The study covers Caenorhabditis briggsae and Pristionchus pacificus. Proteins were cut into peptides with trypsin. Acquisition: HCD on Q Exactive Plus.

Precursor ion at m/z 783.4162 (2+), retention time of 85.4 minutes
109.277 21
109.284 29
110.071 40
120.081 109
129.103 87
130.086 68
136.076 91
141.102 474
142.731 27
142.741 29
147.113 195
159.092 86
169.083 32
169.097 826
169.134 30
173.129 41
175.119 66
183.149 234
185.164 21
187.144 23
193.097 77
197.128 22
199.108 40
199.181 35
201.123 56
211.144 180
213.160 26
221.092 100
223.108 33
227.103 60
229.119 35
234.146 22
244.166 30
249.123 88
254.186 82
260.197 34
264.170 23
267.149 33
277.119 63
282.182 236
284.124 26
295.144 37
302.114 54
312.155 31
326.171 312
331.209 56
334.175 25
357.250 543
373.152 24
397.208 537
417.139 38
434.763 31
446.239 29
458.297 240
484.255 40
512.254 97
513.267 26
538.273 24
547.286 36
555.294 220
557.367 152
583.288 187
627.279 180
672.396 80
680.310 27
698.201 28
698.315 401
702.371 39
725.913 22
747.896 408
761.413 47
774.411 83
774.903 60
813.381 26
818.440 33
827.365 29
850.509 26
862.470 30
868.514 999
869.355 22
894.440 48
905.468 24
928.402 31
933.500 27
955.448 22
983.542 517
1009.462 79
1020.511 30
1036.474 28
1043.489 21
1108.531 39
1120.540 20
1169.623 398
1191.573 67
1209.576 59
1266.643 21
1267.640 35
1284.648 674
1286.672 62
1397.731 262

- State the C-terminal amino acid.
  Lysine (K).

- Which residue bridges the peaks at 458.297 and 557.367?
  The step is 99.070; valine (V) has residue mass 99.068 and matches it.

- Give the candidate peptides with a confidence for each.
    APIDWDPVDVTPIK (99%)

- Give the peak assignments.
  147.113 → y1
260.197 → y2
357.250 → y3
458.297 → y4
557.367 → y5
672.396 → y6
868.514 → y8
434.763 → y8^2
983.542 → y9
1169.623 → y10
1284.648 → y11
1397.731 → y12
747.896 → y13^2
169.097 → b2
282.182 → b3
397.208 → b4
583.288 → b5
698.315 → b6
894.440 → b8
1009.462 → b9
1108.531 → b10
1209.576 → b11
129.103 → y1-18
130.086 → y1-17
850.509 → y8-18
1266.643 → y11-18
264.170 → b3-18
680.310 → b6-18
1191.573 → b11-18
141.102 → a2
254.186 → a3
555.294 → a5
774.411 → precursor-18^2
774.903 → precursor-17^2
169.134 → int(PV-28)
173.129 → int(VT-28)
183.149 → int(PI-28)
197.128 → int(PV)
199.108 → int(TP)
201.123 → int(VT)
211.144 → int(PI)
229.119 → int(ID)
302.114 → int(DW)
312.155 → int(DPV)
326.171 → int(PID)
417.139 → int(DWD)
512.254 → int(PIDW)
627.279 → int(PIDWD)
159.092 → imm W

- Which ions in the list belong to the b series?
  b2, b3, b4, b5, b6, b8, b9, b10 and b11.